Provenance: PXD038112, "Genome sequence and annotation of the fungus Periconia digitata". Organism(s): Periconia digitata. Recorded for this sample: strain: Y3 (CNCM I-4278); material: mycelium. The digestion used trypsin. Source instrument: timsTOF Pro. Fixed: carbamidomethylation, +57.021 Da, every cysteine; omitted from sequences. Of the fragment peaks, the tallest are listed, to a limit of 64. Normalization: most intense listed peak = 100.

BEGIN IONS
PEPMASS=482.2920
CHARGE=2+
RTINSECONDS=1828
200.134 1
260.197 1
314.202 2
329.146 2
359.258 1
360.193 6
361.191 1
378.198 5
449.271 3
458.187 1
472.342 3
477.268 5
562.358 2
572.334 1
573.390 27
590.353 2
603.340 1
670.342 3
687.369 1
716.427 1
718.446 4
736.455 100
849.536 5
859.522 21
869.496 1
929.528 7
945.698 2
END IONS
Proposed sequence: NIYTLVLK, probability 0.99
Error: -11.0 ppm; Share of listed intensity explained: 75%; Bonds covered: 6 of 7; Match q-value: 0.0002; From protein: 60S ribosomal protein L38 (PDIGIT_LOCUS15236, A0A9W4XRX9); Protein positions: 117-124; Taxon: Periconia digitata; Stretches of unproven order: L7-K8
Annotated peaks: 200.134 is a2, 260.197 is y2, 314.202 is int TLV, 359.258 is y3, 378.198 is int IYT, 472.342 is y4, 477.268 is int YTLV, 573.390 is y5, 687.369 is b6-NH3, 718.446 is y6-H2O, 736.455 is y6, 849.536 is y7